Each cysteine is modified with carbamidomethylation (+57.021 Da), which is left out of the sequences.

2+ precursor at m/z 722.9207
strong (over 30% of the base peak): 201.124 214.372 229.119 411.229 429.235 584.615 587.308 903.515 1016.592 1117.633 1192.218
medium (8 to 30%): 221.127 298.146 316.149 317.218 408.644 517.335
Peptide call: LDVTLGDLTK[Lactyl]IGK
Est. probability: 90%
Elemental formula: C64H113N15O22; Calculated mass: 1443.8185 Da; Explained intensity: 61%; Cleavages seen: 5 of 12; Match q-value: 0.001; Neutral mass: 1443.827 Da; Order not shown by the fragments: L1-D2, V3-T4, G6-T9, I11-K13
Labelled peaks: y3 at 317.22; y4 at 517.34; y8 at 903.52; y9 at 1016.59; b2 at 229.12; b4 at 429.24; b4-H2O at 411.23; a2 at 201.12; internal DVT at 316.15

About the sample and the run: Organism(s): Homo sapiens. Sample details: strain: HepG2; material: cells; health: hepatoblastoma; genotype: wild type; extract: lysine lactylation peptide enrichment (pan anti-Kla). Digestion of the proteins employed trypsin. Spectra from Q Exactive HF, fragmentation method HCD.